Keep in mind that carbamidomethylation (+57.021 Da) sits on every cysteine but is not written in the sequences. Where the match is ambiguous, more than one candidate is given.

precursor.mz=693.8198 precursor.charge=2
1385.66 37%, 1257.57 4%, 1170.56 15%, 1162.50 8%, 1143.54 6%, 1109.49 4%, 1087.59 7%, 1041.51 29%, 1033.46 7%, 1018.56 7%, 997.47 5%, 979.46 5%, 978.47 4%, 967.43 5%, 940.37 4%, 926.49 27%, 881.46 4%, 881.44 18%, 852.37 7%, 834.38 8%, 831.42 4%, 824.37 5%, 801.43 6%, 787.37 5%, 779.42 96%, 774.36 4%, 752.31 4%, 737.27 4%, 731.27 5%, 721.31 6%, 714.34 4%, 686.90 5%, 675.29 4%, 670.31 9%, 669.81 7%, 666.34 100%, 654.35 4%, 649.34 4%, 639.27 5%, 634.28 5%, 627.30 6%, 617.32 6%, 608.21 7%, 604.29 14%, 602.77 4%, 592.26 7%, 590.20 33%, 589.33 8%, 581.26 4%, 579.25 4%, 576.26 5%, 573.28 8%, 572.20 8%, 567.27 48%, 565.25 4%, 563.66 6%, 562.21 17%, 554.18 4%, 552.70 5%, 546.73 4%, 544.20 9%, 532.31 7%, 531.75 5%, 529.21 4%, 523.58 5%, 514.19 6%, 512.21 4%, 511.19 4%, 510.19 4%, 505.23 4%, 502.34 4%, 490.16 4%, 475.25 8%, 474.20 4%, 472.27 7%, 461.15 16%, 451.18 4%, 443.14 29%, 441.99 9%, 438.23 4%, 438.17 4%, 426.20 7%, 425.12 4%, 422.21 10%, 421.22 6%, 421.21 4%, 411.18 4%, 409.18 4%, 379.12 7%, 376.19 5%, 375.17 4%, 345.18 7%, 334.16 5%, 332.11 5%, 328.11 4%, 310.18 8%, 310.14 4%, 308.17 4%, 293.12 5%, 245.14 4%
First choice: ESEDFIVEQYK
How sure: 99%
PTMs: none
Molecular formula: C62H91N13O23
Monoisotopic mass: 1385.6351 Da
Error: -7.2 ppm
Bonds covered: 9 of 10
Taxon: Bos taurus
Precursor neutral mass: 1385.625 Da
Fragment annotation: 310.18: y2 | 438.23: y3 | 567.27: y4 | 666.34: y5 | 779.42: y6 | 926.49: y7 | 1041.51: y8 | 1170.56: y9 | 1257.57: y10 | 461.15: b4 | 608.21: b5 | 421.21: y3-17 | 328.11: b3-18 | 443.14: b4-18 | 590.20: b5-18 | 505.23: int EDFI

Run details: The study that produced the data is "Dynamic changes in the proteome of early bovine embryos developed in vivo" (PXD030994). In terms of species, the sample is from Bos taurus. Embryo pools lysed, reduced, alkylated and Trypsin/LysC digested with PreOmics iST kit; one embryo-equivalent (~300 ng) on Aurora C18 nanoLC column, 120 min gradient, timsTOF Pro DDA-PASEF; spectral counting quantification. Proteolysis was carried out with trypsin. These spectra were measured on timsTOF Pro.